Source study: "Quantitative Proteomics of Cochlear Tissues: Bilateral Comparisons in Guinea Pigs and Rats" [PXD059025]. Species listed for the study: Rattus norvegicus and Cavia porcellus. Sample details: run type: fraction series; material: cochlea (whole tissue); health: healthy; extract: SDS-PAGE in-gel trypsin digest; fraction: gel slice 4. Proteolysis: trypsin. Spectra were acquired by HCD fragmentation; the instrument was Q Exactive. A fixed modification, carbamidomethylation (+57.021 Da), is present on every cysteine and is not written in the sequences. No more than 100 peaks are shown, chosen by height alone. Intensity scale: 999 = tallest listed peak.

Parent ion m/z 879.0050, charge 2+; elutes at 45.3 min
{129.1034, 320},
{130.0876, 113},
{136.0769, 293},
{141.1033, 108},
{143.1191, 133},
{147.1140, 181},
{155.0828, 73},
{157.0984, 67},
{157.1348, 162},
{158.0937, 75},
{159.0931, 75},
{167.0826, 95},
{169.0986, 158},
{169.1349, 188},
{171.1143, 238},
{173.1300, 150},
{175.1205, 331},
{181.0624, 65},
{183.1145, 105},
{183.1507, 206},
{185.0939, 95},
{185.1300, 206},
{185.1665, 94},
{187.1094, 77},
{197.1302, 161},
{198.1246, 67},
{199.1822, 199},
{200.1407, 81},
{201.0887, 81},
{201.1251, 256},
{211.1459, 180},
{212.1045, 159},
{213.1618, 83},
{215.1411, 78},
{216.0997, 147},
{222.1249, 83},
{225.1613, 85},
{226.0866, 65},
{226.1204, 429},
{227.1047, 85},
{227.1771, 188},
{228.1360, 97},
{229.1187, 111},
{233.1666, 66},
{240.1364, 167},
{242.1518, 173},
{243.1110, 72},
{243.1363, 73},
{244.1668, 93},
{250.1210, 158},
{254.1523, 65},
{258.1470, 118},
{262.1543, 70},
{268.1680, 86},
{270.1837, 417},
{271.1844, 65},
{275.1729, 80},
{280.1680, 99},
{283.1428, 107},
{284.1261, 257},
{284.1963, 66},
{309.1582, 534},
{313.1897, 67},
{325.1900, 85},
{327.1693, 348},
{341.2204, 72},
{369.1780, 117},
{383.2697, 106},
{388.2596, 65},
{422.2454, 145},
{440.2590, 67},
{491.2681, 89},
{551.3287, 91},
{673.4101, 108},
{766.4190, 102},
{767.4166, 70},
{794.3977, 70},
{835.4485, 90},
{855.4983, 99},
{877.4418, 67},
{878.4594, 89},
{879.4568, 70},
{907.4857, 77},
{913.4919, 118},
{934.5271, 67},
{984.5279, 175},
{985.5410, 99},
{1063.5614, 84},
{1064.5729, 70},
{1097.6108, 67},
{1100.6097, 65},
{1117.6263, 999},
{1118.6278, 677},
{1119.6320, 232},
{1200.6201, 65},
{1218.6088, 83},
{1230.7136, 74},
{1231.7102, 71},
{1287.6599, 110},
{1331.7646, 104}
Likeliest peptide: SLPQTIPLLNFNRPF (0.99)
Modified residues: none; Calculated mass: 1755.9672 Da; Intensity explained: 24%; Bond coverage: 6 of 14; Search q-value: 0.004; Measured neutral mass: 1755.995 Da; Stretches of unproven order: S1-L2, P3-Q4, P7-L8, N10-F15
Identified fragments:
m/z 173.1300: a2
m/z 183.1145: b2-H2O
m/z 201.1251: b2
m/z 270.1837: a3
m/z 271.1844: a3 M+1
m/z 280.1680: b3-H2O
m/z 794.3977: y6
m/z 907.4857: y7
m/z 1117.6263: y9
m/z 1118.6278: y9 M+1
m/z 1119.6320: y9 M+2
m/z 1230.7136: y10
m/z 1231.7102: y10 M+1
m/z 1331.7646: y11